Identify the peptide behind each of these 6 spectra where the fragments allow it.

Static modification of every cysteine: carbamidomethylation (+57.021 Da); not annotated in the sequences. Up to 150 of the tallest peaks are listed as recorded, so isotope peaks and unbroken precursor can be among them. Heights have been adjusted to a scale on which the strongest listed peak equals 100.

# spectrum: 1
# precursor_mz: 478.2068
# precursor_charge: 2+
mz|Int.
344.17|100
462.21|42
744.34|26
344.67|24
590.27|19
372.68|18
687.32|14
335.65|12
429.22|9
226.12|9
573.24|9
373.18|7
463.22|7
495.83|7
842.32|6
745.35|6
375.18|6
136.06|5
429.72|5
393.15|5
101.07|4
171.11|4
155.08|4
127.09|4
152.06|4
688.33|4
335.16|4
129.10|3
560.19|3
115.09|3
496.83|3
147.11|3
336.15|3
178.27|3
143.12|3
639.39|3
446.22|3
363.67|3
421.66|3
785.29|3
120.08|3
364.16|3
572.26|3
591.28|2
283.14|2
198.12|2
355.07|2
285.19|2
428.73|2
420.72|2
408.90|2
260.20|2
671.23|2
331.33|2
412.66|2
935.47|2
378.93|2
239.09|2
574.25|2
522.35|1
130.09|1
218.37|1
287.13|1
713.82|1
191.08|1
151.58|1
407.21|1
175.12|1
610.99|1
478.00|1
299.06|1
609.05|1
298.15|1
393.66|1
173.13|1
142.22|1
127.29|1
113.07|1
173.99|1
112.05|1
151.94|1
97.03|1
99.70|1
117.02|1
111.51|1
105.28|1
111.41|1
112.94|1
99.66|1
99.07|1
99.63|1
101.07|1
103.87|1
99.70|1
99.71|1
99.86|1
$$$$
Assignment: LGPQSMS(ph)R (highly likely) or LGPQS(ph)MSR (less likely)
Fragment matches (top candidate):
mz,ion
101.07,Imm-Q
127.09,int GP-CO
143.12,a2
155.08,int GP
171.11,b2
175.12,y1
198.12,int PQ-CO
226.12,int PQ
283.14,int GPQ
344.17,y6-H3PO4²⁺
344.67,y6-H3PO4²⁺ iso1
372.68,y7-H3PO4²⁺
373.18,y7-H3PO4²⁺ iso1
375.18,y3-H3PO4
393.15,y6²⁺
393.66,y6²⁺ iso1
412.66,y7-H2O²⁺
421.66,y7²⁺
429.22,p-H3PO4²⁺
429.72,p-H3PO4²⁺ iso1
462.21,y4-H3PO4
463.22,y4-H3PO4 iso1
560.19,y4
590.27,y5-H3PO4
591.28,y5-H3PO4 iso1
671.23,y5-NH3
687.32,y6-H3PO4
688.33,y6-H3PO4 iso1
744.34,y7-H3PO4
745.35,y7-H3PO4 iso1
785.29,y6
842.32,y7

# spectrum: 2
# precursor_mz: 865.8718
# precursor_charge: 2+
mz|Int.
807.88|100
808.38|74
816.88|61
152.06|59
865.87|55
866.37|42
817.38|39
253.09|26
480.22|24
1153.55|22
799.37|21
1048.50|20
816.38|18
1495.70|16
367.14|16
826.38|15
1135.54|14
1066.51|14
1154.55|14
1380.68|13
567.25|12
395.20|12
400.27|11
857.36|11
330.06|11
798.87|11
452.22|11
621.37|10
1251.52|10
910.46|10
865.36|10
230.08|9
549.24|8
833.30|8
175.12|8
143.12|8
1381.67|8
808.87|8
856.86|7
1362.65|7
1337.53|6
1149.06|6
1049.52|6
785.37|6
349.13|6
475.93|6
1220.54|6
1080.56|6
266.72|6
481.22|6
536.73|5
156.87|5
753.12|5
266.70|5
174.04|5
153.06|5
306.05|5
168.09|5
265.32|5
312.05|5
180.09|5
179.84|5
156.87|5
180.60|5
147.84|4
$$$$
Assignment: HDNLSSS(ph)SSDIIYGR (about even) or HDNLSS(ph)SSSDIIYGR (less likely) or HDNLSSSSS(ph)DIIYGR (less likely) or HDNLSSSS(ph)SDIIYGR (less likely)
Fragment matches (top candidate):
mz,ion
175.12,y1
253.09,b2
349.13,b3-H2O
367.14,b3
395.20,y3
452.22,a4
480.22,b4
481.22,b4 iso1
549.24,b5-H2O
567.25,b5
621.37,y5
816.88,p-H3PO4²⁺
817.38,p-H3PO4²⁺ iso1
856.86,p-H2O²⁺
857.36,p-NH3²⁺
865.87,p²⁺
866.37,p²⁺ iso1
910.46,y8
1066.51,y10-H3PO4
1153.55,y11-H3PO4
1154.55,y11-H3PO4 iso1
1251.52,y11
1380.68,y13-H3PO4
1381.67,y13-H3PO4 iso1
1495.70,y14-H3PO4

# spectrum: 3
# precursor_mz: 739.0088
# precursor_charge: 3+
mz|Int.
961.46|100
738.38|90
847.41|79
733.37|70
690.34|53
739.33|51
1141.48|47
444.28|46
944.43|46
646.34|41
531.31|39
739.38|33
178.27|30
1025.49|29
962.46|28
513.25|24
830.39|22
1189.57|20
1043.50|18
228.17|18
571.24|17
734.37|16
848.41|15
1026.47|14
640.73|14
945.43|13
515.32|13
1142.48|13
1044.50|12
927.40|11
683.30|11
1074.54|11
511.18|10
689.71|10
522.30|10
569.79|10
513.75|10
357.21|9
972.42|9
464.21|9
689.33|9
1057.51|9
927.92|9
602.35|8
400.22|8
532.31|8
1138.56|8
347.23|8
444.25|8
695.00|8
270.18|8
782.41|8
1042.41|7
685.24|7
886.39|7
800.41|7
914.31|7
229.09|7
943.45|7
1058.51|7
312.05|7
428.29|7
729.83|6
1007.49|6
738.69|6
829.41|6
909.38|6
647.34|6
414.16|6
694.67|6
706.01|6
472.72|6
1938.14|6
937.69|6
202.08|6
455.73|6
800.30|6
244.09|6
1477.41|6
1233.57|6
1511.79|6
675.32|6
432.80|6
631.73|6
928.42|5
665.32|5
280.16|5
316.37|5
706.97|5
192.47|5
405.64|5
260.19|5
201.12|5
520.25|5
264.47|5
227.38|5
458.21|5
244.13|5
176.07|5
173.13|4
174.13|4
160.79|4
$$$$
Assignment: VKLSSSS(ph)EQDLNNSDSPSIK (more likely than not) or VKLSSS(ph)SEQDLNNSDSPSIK (less likely)
Fragment matches (top candidate):
mz,ion
173.13,int LS-CO
201.12,int LS
202.08,int NS
228.17,b2
229.09,int NN
244.09,int QD
260.19,y2
347.23,y3
428.29,b4
444.28,y4
472.72,y9-NH3²⁺
515.32,b5
531.31,y5
532.31,y5 iso1
571.24,b10²⁺
602.35,b6
646.34,y6
647.34,y6 iso1
733.37,y7
734.37,y7 iso1
800.41,b8-H3PO4
829.41,y8-H2O
830.39,y8-NH3
847.41,y8
848.41,y8 iso1
943.45,y9-H2O
944.43,y9-NH3
945.43,y9-NH3 iso1
961.46,y9
962.46,y9 iso1
1043.50,b10-H3PO4
1044.50,b10-H3PO4 iso1
1057.51,y10-NH3
1058.51,y10-NH3 iso1
1074.54,y10
1141.48,b10
1142.48,b10 iso1
1189.57,y11

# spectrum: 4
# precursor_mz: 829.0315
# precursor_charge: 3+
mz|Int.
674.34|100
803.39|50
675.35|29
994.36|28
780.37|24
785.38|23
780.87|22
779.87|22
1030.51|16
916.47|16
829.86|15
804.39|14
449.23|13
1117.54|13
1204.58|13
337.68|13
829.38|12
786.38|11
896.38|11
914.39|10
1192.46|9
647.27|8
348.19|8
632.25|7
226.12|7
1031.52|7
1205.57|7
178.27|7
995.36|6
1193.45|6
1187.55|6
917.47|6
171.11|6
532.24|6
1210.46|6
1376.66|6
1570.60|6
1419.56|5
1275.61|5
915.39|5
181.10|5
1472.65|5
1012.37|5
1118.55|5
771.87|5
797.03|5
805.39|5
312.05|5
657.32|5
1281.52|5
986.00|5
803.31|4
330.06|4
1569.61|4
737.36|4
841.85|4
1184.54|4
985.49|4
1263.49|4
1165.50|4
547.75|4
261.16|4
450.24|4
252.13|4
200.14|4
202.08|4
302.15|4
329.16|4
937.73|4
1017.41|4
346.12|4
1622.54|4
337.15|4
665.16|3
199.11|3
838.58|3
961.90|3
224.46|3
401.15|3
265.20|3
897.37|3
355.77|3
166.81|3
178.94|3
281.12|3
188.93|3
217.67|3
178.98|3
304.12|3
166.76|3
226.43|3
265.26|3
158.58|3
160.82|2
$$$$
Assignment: LGMTEDS(ph)PTPTASSNIEPQTSNK (highly likely)
Fragment matches:
mz,ion
171.11,b2
181.10,int PT-H2O
199.11,int PT
202.08,int SN
226.12,int PQ
261.16,y2
302.15,b3
329.16,y6-NH3²⁺
337.68,y6²⁺
346.12,int TED
348.19,y3
449.23,y4
450.24,y4 iso1
532.24,b5
647.27,b6
657.32,y6-NH3
674.34,y6
675.35,y6 iso1
737.36,y14²⁺
785.38,y7-H2O
786.38,y7-H2O iso1
803.39,y7
804.39,y7 iso1
805.39,y7 iso2
914.39,b9-H3PO4
915.39,b9-H3PO4 iso1
916.47,y8
917.47,y8 iso1
994.36,b9-H2O
995.36,b9-H2O iso1
1012.37,b9
1030.51,y9
1031.52,y9 iso1
1117.54,y10
1118.55,y10 iso1
1187.55,y11-NH3
1192.46,b11-H2O
1193.45,b11-H2O iso1
1204.58,y11
1205.57,y11 iso1
1210.46,b11
1263.49,b12-H2O
1275.61,y12
1376.66,y13
1569.61,b15
1570.60,b15 iso1

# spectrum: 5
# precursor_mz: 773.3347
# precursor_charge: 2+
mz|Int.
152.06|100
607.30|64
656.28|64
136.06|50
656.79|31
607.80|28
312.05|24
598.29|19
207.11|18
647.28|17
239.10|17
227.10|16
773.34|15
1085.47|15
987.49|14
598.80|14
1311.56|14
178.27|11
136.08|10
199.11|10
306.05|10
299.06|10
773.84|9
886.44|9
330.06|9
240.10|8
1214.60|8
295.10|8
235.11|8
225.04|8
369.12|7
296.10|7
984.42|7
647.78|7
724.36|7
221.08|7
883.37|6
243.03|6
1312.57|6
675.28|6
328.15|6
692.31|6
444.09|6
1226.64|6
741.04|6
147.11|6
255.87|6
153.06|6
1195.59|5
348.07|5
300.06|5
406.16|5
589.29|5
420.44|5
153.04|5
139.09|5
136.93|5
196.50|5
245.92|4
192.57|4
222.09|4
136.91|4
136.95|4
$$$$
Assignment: no reliable match

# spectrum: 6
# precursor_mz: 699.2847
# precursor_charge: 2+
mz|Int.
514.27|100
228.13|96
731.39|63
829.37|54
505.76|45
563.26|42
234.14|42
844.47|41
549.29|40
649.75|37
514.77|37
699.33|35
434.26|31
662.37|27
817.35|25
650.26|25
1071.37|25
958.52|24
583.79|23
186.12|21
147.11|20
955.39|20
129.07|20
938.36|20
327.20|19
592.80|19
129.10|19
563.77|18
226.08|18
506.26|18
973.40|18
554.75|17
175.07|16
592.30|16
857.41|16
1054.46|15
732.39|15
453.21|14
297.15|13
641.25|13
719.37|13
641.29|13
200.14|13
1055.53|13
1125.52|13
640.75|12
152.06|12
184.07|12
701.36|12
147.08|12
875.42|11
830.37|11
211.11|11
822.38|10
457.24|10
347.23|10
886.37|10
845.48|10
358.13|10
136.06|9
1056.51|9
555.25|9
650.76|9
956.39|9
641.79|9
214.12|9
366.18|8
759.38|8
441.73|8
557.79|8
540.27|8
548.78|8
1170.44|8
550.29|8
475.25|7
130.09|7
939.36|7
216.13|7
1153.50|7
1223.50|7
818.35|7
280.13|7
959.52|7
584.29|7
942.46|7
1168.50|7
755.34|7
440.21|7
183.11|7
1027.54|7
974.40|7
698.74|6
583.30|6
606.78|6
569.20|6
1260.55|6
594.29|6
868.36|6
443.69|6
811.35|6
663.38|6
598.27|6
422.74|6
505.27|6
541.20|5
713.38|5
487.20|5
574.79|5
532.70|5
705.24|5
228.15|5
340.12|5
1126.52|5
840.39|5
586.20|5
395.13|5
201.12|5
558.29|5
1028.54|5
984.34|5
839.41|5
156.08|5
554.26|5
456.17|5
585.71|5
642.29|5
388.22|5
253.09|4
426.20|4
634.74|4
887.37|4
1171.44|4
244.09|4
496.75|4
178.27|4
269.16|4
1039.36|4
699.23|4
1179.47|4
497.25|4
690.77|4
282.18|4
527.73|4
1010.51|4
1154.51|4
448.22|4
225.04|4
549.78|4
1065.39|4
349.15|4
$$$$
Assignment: SSS(ph)NLS(ph)LDSLSK (almost certain)
Fragment matches:
mz,ion
129.10,y1-H2O
130.09,y1-NH3
147.08,a2
147.11,y1
175.07,b2
216.13,y2-H2O
234.14,y2
244.09,b3-H3PO4
347.23,y3
358.13,b4-H3PO4
395.13,int S(ph)NL
422.74,y8-H3PO4²⁺
434.26,y4
541.20,a5
549.29,y5
550.29,y5 iso1
563.26,y10-H3PO4²⁺
563.77,y10-H3PO4²⁺ iso1
569.20,b5
606.78,y11-H3PO4²⁺
662.37,y6
663.38,y6 iso1
690.77,p-NH3²⁺
731.39,y7-H3PO4
732.39,y7-H3PO4 iso1
811.35,y7-H2O
829.37,y7
830.37,y7 iso1
844.47,y8-H3PO4
845.48,y8-H3PO4 iso1
942.46,y8
958.52,y9-H3PO4
959.52,y9-H3PO4 iso1
1125.52,y10-H3PO4
1126.52,y10-H3PO4 iso1
1223.50,y10

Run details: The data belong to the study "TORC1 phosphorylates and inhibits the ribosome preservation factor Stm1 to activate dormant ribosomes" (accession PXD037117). Species listed for the study: Saccharomyces cerevisiae and Homo sapiens. Mass spectrometer: Orbitrap Fusion Lumos.